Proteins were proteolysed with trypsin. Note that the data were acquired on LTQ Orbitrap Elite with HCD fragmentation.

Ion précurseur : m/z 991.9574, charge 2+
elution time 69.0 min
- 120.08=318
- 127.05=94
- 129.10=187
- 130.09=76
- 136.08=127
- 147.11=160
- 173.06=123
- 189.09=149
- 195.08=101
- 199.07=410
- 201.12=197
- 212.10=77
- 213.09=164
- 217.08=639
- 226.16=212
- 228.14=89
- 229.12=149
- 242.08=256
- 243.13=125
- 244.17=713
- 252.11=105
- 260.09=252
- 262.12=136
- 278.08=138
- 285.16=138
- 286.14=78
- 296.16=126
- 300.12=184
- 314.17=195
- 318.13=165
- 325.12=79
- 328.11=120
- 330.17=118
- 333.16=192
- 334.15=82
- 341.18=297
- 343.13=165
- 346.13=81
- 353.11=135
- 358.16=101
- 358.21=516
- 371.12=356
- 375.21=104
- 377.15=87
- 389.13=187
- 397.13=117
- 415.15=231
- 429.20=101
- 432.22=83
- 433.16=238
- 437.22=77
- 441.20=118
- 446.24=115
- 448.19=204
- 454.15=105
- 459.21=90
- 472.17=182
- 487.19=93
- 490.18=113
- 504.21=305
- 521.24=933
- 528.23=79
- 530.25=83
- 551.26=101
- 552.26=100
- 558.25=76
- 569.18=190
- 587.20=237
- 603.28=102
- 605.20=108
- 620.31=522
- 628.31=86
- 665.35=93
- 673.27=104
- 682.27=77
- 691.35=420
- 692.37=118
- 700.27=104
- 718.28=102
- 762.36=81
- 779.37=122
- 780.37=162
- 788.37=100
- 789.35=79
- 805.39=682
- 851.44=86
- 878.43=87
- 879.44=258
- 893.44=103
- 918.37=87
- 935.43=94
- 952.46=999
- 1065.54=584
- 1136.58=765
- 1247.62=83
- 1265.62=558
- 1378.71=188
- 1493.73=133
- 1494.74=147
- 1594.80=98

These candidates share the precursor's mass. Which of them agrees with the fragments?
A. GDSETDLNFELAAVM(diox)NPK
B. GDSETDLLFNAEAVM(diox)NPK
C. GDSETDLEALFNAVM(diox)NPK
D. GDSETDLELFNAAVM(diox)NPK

C

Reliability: highly likely, 90%
Matched peaks: immonium F at 120.08, y1-18 at 129.10, y1-17 at 130.09, y1 at 147.11, b2 at 173.06, int SE-28 at 189.09, int SE-18 at 199.07, int DL-28 at 201.12, int NP at 212.10, int SE at 217.08, y2-18 at 226.16, int DL at 229.12, b3-18 at 242.08, int LE at 243.13, y2 at 244.17, b3 at 260.09, int FN at 262.12, int M(diox)N at 278.08, int NAV at 285.16, int LEA-18 at 296.16, int SET-18 at 300.12, int LEA at 314.17, int SET at 318.13, int ETD-18 at 328.11, int TDL at 330.17, int FNA at 333.16, int AVM(diox) at 334.15, y3-17 at 341.18, int ETD at 346.13, int DLE at 358.16, y3 at 358.21, b4-18 at 371.12, int LFN at 375.21, int VM(diox)N at 377.15, b4 at 389.13, int DLEA at 429.20, int FNAV at 432.22, int DSET at 433.16, int ALFN at 446.24, int NAVM(diox) at 448.19, b5-18 at 472.17, b5 at 490.18, y4-17 at 504.21, y4 at 521.24, b6-18 at 587.20, y5-17 at 603.28, b6 at 605.20, y5 at 620.31, y6 at 691.35, b7 at 718.28, y7-17 at 788.37, y7 at 805.39, b9 at 918.37, y8-17 at 935.43, y8 at 952.46, y9 at 1065.54, y10 at 1136.58, y11-18 at 1247.62, y11 at 1265.62, y12 at 1378.71, y13 at 1493.73, y13 isotope at 1494.74, y14 at 1594.80